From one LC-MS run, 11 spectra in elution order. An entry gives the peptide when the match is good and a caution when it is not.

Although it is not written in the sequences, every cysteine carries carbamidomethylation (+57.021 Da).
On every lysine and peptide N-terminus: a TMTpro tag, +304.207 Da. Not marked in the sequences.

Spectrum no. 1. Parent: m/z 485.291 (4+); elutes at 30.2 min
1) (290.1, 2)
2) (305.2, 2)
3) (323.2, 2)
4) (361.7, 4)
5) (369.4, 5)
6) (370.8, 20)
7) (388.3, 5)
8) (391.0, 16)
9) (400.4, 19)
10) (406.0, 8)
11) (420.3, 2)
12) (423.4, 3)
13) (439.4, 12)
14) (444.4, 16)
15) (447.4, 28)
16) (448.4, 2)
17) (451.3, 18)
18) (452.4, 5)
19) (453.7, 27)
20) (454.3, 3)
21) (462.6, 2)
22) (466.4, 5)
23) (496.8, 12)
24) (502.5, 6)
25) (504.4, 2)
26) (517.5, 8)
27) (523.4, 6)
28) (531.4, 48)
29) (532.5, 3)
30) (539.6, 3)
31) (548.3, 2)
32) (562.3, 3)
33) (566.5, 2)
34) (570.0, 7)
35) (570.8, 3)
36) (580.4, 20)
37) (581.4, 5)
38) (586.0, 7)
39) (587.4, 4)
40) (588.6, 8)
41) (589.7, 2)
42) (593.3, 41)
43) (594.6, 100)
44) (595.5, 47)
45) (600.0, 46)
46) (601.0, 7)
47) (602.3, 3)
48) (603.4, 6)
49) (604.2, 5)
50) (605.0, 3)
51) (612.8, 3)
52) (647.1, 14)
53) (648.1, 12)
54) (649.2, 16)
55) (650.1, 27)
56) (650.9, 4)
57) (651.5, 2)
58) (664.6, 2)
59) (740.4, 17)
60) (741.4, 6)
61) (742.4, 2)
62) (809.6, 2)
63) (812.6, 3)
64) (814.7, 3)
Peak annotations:
b(5)^2	531.4
b(6)^2	600.0
b(3)^2	447.4
b(7)^3	453.7
y(3)^2	370.8
y(2)	580.4
b(6)^3	400.4
y(1)	451.3
y(3)	740.4
y(4)^2	439.4
b(8)^3	496.8
y(3)+i	741.4
y(1)+i	452.4
y(2)+i	581.4
y(2)-H2O	562.3
Proposed sequence: GVKPAHCEK (confidence 98%)

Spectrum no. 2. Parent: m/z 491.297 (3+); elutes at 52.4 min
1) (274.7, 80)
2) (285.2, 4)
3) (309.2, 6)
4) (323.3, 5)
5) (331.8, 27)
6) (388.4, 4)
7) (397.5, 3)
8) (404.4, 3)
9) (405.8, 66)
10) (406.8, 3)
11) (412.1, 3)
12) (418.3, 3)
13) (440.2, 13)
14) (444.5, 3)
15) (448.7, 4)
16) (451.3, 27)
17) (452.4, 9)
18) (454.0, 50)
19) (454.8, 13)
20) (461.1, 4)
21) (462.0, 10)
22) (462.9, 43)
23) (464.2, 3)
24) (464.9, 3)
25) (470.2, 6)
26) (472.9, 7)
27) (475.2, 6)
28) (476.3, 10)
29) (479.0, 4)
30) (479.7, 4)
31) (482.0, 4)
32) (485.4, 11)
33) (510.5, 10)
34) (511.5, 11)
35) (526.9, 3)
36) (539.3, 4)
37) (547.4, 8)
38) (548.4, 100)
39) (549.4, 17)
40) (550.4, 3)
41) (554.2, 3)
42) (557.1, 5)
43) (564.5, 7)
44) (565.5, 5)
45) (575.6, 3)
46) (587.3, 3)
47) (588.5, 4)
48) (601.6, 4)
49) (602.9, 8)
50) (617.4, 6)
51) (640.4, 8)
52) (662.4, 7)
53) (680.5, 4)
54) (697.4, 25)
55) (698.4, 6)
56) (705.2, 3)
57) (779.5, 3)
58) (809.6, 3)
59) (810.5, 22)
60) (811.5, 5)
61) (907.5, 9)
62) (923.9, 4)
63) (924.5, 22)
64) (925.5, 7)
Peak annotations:
y(1)	451.3
precursor-H2O^3	485.4
y(5)	907.5
b(2)-H2O or y(2)-NH3	547.4
y(2)	564.5
y(4)	779.5
Proposed sequence: M(ox)LQTNLK (confidence 45%) or LM(ox)DEVIK (confidence 20%) or NGAYTLPK (confidence 15%) or none of these (confidence 20%)
Another sequence also explains some of the peaks.

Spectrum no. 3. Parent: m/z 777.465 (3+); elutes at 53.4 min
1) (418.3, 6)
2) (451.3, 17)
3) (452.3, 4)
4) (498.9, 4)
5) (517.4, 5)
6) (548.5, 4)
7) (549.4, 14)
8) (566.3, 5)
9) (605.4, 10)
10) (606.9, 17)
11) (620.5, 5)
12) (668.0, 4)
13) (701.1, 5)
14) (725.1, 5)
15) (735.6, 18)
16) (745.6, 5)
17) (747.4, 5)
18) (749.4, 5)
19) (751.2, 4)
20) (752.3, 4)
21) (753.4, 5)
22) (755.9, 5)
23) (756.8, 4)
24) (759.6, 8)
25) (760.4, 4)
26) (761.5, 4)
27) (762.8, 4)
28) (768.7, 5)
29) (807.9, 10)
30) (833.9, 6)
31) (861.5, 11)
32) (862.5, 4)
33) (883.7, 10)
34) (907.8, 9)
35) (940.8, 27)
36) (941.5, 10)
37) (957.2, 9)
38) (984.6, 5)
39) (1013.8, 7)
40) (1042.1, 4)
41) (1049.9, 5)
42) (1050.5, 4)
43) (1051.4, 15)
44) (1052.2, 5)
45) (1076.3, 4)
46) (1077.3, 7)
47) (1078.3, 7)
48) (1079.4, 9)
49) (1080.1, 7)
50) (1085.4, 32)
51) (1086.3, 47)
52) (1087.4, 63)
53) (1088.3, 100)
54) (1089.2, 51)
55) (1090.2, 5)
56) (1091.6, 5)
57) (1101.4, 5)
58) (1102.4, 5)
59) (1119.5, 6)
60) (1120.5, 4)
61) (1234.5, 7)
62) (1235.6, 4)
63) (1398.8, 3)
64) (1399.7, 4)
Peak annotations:
b(11)^2	940.8
y(7)^2	735.6
y(1)	451.3
b(5)	861.5
y(10)^3	605.4
y(2)	883.7
y(11)^2	957.2
y(10)^2	907.8
b(1)	418.3
b(2)	517.4
b(7)	1091.6
b(9)^2	668.0
y(1)+i	452.3
b(5)+i	862.5
Proposed sequence: LVTQDTENELKK (confidence 90%)

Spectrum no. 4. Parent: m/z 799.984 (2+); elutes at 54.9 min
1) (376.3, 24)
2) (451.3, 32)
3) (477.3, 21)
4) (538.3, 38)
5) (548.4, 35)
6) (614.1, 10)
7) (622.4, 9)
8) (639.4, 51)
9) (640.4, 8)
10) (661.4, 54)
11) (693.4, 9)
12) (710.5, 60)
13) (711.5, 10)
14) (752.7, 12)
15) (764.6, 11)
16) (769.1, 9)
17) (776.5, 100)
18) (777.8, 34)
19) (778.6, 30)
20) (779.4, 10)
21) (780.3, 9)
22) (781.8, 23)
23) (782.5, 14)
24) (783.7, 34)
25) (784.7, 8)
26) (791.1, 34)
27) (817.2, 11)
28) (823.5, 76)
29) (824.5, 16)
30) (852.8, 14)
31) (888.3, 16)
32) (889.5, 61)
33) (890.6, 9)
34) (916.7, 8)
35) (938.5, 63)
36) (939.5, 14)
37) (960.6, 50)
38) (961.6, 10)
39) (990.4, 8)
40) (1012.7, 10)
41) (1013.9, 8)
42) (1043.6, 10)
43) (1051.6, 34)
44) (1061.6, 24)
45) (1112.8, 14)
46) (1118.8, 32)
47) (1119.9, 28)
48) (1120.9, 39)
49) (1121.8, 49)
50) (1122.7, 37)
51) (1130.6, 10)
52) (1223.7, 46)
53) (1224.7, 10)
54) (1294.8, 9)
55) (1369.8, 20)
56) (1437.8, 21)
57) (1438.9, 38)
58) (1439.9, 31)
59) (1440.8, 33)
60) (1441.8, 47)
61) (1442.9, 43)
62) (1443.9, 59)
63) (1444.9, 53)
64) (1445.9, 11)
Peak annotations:
b(5)	776.5
y(5)	823.5
y(6)	938.5
b(6)	889.5
y(4)	710.5
b(4)	661.4
y(3)	639.4
b(7)	960.6
y(9)	1223.7
y(2)	538.3
y(8)	1122.7
b(3)	548.4
y(7)	1051.6
precursor-H2O^2	791.1
y(1)	451.3
b(8)	1061.6
b(1)	376.3
b(2)	477.3
y(5)+i	824.5
y(6)+i	939.5
b(9)-H2O	1130.6
y(4)+i	711.5
y(9)+i	1224.7
b(8)-H2O	1043.6
b(7)+i	961.6
y(3)-NH3	622.4
b(6)+i	890.6
y(4)-NH3	693.4
y(3)+i	640.4
Proposed sequence: ATAIDIATSK (confidence 99%)

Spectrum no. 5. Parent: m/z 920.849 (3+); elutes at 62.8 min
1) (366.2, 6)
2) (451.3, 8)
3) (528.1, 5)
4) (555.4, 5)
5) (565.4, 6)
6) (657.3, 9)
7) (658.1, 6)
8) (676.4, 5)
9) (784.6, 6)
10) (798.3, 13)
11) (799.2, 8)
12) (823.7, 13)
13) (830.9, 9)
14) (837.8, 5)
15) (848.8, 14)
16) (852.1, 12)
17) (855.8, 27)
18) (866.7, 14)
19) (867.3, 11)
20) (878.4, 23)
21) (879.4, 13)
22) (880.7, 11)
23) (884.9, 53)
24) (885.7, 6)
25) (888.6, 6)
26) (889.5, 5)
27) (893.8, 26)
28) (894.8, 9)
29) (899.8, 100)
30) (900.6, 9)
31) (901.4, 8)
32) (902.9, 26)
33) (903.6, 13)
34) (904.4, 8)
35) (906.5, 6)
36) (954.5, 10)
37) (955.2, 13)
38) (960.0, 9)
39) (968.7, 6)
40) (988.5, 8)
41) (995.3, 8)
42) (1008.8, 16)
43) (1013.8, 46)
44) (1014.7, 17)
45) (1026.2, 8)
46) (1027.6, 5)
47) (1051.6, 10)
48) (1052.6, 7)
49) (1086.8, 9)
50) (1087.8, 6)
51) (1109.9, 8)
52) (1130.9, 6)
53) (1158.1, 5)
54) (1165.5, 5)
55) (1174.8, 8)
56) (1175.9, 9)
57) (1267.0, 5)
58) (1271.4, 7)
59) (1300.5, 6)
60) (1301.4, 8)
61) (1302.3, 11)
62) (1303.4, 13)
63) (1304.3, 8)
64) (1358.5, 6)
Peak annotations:
b(9)^2	855.8
b(8)^2	798.3
y(6)	1051.6
y(5)	954.5
b(4)	1109.9
y(1)	451.3
y(6)+i	1052.6
y(2)	565.4
b(11)^2	968.7
y(7)	1165.5
b(4)^2	555.4
Proposed sequence: MQLKPM(ox)EINPEM(ox)LNK (confidence 85%) or M(ox)QLKPMEINPEM(ox)LNK (confidence 5%)
The site of the modification is ambiguous.

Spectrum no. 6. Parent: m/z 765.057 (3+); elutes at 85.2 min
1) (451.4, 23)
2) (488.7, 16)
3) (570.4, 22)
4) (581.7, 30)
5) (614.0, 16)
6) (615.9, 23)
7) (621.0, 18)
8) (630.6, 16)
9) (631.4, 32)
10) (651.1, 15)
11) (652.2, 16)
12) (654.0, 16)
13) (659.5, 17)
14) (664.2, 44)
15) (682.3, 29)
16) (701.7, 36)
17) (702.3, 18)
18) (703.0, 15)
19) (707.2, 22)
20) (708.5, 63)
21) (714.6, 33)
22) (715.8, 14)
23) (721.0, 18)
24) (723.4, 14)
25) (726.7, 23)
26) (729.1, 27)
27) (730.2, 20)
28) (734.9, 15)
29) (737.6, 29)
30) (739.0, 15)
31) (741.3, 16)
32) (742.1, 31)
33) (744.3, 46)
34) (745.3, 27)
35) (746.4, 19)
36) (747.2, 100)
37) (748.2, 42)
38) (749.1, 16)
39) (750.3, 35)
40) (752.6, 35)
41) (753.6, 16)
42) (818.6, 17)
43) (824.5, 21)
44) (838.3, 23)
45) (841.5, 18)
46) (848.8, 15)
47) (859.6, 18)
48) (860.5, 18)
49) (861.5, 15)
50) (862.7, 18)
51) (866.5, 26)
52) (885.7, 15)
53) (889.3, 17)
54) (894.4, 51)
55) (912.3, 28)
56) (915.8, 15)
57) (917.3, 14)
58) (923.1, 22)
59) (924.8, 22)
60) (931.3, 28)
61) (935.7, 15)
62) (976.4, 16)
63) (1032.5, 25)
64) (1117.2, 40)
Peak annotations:
y(6)	747.2
b(10)-H2O^2	708.5
y(6)+i	748.2
b(8)^2	631.4
y(8)	931.3
y(9)	1032.5
y(11)^2	659.5
b(6)	976.4
Proposed sequence: SQWQAAWVTALNEEAER (confidence 90%)

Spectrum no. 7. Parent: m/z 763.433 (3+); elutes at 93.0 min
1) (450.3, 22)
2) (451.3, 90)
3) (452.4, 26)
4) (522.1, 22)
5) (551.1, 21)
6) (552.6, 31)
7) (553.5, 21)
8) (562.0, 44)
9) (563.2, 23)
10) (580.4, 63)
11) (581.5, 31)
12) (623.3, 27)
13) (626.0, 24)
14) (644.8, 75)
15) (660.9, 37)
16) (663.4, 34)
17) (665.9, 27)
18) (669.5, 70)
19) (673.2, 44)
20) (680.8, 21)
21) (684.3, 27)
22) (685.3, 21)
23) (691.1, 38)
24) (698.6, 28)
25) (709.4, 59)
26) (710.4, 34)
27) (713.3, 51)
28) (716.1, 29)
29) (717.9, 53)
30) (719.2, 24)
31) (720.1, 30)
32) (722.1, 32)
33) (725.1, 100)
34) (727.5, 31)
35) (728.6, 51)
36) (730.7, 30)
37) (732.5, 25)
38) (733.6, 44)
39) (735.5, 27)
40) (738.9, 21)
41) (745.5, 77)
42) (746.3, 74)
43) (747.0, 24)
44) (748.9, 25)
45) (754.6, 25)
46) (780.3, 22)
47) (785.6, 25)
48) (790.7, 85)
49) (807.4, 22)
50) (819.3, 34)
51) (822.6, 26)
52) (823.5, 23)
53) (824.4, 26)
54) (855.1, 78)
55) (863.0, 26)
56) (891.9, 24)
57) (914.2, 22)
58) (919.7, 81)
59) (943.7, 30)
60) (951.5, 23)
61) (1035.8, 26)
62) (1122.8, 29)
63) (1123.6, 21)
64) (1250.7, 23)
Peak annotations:
b(10)-H2O^2	725.1
y(1)	451.3
b(11)^2	790.7
b(13)^2	919.7
b(12)^2	855.1
b(9)^2	669.5
y(2)	580.4
y(3)	709.4
b(7)^2	562.0
y(3)+i	710.4
y(2)+i	581.5
b(7)	1122.8
y(9)^2	684.3
y(1)+i	452.4
y(4)	822.6
y(10)-H2O^2	732.5
b(8)^2	626.0
b(8)	1250.7
y(5)	951.5
b(4)	807.4
b(7)+i	1123.6
Proposed sequence: LLLYDTVQSELEEK (confidence 99%)

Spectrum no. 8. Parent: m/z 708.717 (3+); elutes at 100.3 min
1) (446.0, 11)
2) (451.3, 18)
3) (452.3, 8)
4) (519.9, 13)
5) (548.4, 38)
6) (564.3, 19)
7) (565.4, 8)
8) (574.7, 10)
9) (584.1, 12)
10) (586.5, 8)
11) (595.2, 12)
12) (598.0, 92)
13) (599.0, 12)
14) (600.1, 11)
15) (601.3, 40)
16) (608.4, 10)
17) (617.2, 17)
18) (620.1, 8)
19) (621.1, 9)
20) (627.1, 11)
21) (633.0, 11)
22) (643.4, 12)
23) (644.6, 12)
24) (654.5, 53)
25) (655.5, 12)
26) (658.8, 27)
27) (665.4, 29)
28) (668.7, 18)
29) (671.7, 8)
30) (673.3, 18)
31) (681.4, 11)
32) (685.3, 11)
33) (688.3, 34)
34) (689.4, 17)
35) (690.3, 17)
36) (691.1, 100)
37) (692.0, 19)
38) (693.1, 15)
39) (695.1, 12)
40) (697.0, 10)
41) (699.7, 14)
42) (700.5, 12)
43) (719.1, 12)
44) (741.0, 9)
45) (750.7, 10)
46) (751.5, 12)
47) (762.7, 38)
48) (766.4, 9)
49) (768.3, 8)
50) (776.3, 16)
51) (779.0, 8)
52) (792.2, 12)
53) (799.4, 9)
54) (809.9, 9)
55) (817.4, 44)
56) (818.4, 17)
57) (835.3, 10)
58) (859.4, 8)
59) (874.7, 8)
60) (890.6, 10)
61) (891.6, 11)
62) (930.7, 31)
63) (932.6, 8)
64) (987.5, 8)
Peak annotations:
b(8)^2	598.0
b(9)^2	654.5
y(7)	817.4
y(5)	601.3
b(11)^2	762.7
y(6)	688.3
y(8)	930.7
y(7)+i	818.4
y(6)+i	689.4
b(10)^2	719.1
b(5)	891.6
Proposed sequence: MIDQVFGVLESPELSR (confidence 90%)

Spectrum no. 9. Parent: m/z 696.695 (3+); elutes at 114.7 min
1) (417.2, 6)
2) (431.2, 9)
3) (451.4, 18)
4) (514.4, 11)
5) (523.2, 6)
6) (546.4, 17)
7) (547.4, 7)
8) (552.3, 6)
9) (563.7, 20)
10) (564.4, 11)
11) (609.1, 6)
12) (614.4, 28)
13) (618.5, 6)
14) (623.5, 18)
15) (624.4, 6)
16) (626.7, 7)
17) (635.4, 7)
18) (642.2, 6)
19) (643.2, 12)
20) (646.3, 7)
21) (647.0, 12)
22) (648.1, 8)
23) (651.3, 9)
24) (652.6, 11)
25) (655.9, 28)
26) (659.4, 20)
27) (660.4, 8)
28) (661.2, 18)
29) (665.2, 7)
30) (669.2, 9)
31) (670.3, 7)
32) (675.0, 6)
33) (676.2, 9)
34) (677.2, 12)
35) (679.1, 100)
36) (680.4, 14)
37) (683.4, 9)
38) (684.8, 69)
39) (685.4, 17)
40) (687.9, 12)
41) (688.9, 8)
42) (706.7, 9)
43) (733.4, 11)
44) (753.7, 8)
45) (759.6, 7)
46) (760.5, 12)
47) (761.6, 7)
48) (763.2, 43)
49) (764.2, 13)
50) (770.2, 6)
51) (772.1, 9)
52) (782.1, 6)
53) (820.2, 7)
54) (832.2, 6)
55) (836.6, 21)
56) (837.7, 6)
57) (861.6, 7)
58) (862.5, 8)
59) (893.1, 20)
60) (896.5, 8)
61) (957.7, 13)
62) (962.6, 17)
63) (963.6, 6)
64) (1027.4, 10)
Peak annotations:
b(10)-H2O^2	763.2
b(7)^2	614.4
b(8)-H2O^2	655.9
b(11)^2	836.6
y(5)	659.4
b(12)^2	893.1
y(8)	962.6
y(4)	546.4
b(13)^2	957.7
y(6)	760.5
b(5)	1027.4
b(10)^2	772.1
y(7)^2	431.2
b(4)	896.5
y(5)+i	660.4
y(4)+i	547.4
y(7)	861.6
y(6)+i	761.6
y(8)+i	963.6
y(3)	417.2
Proposed sequence: WFEEMVTTTLELER (confidence 90%)

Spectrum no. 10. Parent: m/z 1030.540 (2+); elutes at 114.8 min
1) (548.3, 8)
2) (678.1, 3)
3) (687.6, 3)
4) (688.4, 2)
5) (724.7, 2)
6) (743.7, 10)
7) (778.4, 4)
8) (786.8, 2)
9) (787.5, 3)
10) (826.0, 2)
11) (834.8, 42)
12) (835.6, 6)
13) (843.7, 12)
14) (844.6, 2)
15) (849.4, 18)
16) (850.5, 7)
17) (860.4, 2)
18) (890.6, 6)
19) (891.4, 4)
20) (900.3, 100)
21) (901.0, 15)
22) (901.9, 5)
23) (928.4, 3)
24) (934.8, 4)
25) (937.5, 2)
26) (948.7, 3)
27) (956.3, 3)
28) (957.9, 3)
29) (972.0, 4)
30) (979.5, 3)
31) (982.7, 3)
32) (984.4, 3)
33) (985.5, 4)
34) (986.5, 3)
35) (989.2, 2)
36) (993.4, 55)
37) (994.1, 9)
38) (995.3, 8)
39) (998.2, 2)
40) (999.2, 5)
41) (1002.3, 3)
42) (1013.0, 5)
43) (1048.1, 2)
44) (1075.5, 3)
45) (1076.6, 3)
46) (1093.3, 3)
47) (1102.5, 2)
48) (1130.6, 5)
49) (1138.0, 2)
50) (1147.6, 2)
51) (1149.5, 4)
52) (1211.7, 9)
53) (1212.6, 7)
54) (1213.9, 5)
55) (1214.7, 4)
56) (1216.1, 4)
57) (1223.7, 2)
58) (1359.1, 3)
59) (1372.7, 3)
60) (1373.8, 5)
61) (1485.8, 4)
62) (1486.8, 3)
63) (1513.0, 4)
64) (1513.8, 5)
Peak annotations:
b(6)	849.4
y(11)	1211.7
b(3)	548.3
y(11)+i	1212.6
b(6)+i	850.5
y(9)	985.5
b(12)	1485.8
b(11)	1372.7
b(8)	1075.5
b(12)+i	1486.8
y(7)	787.5
y(9)+i	986.5
b(7)-H2O	928.4
Proposed sequence: GADPGM(ox)PEPTVLSLLWG (confidence 90%)

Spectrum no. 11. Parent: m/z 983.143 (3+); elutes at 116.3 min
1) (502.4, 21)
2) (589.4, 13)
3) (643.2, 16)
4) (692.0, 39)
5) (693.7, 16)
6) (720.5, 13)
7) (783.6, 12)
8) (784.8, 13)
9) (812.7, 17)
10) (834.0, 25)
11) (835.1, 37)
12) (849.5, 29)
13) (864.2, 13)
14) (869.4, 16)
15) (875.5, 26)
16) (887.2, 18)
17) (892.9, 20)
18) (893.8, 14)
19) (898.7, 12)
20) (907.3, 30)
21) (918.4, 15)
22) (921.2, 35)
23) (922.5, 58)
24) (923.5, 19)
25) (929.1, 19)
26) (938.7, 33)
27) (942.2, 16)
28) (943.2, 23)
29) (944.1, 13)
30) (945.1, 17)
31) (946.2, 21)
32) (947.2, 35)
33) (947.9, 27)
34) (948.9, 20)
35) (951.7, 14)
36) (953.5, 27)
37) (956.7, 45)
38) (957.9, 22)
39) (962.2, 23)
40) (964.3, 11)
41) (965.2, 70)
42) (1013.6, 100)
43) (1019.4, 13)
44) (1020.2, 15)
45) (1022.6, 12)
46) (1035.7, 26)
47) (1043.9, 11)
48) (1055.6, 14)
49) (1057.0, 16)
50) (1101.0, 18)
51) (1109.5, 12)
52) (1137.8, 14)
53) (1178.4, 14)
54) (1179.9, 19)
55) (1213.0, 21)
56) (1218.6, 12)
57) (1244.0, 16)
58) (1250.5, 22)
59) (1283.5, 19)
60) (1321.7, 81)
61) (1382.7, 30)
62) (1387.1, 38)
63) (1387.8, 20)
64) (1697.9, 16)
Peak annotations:
b(14)^2	1013.6
b(20)-H2O^2	1321.7
y(8)	922.5
b(13)^2	956.7
b(9)^2	692.0
b(21)^2	1387.1
b(9)	1382.7
b(11)^2	849.5
y(9)	1035.7
b(5)	875.5
y(4)	502.4
b(12)^2	892.9
b(17)^2	1179.9
y(8)+i	923.5
b(11)	1697.9
b(15)^2	1057.0
y(6)	720.5
y(5)	589.4
b(6)	1022.6
y(13)^2	783.6
Proposed sequence: ENLDVFCEAWESQISDMSTLLR (confidence 90%)

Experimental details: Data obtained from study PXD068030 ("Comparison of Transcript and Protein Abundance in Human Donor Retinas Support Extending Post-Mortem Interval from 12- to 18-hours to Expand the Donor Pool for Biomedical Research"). The sample was prepared from Homo sapiens. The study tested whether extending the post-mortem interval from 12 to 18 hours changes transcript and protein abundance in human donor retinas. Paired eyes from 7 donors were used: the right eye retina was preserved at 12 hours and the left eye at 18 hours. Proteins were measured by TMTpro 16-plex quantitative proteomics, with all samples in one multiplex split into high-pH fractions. Sample conditions: material: retina (macular punch inferior to fovea); mixed in multiplex: post-mortem interval 12 h and 18 h, 7 donors; fraction: high pH fraction 28% acetonitrile. Proteins were cut into peptides with trypsin. MS2 spectra: CID, acquired on Orbitrap Eclipse. Fragment tolerance: 0.5 m/z.